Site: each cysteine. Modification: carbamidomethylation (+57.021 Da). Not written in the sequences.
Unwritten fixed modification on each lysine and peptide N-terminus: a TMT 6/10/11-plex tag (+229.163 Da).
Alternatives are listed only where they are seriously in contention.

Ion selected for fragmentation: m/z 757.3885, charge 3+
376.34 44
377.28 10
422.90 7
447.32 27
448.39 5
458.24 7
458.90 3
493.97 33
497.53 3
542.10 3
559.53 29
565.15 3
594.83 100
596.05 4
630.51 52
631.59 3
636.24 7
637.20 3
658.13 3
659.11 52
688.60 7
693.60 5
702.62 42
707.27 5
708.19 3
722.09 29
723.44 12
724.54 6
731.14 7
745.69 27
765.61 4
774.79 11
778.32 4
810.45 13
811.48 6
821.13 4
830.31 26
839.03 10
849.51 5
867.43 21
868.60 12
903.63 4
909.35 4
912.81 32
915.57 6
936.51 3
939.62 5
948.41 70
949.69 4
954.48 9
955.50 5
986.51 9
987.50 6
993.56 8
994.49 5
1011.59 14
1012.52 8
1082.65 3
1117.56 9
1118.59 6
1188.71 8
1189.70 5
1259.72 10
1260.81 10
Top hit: AQADSAAAAMAAGSGSEFAK
Assignment confidence: 99%
Could also be: none
Elemental formula: C90[13C]8H158N24[15N]2O33S; Calculated monoisotopic mass: 2269.1414 Da; Cleavages seen: 12 of 19; From protein: FACT complex subunit SSRP1 (PAPYR_2412, A0ABQ8UTF3); Organism: Paratrimastix pyriformis; Residues whose order the peaks leave open: A1-A8
Fragment matches:
594.83,b11++
948.41,b19++
630.51,b12++
659.11,b13++
376.34,y1
702.62,b14++
493.97,b9++
912.81,b18++
722.09,b15-H2O++
559.53,b10++
447.32,y2
867.43,y6
1011.59,y8
810.45,y5
868.60,y6 isotope
723.44,y4
774.79,b16++
377.28,y1 isotope
1259.72,b12
839.03,b17++
986.51,b9
1117.56,b10
954.48,y7
1012.52,y8 isotope
993.56,y8-H2O
1188.71,b11
724.54,y4 isotope
1118.59,b10 isotope
915.57,b8
811.48,y5 isotope
987.50,b9 isotope
448.39,y2 isotope
849.51,y6-H2O
955.50,y7 isotope
1189.70,b11 isotope
1082.65,y9
936.51,y7-H2O

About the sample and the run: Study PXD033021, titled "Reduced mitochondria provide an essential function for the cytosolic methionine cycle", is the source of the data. The sample was prepared from Paratrimastix pyriformis. Sample details: material: cells; tmt channels: differential centrifugation subcellular fractions (LOPIT). The proteins were cleaved with trypsin. Note that the data were acquired on Orbitrap Fusion with CID fragmentation. Fragment masses are of low resolution, good to about 0.5 m/z.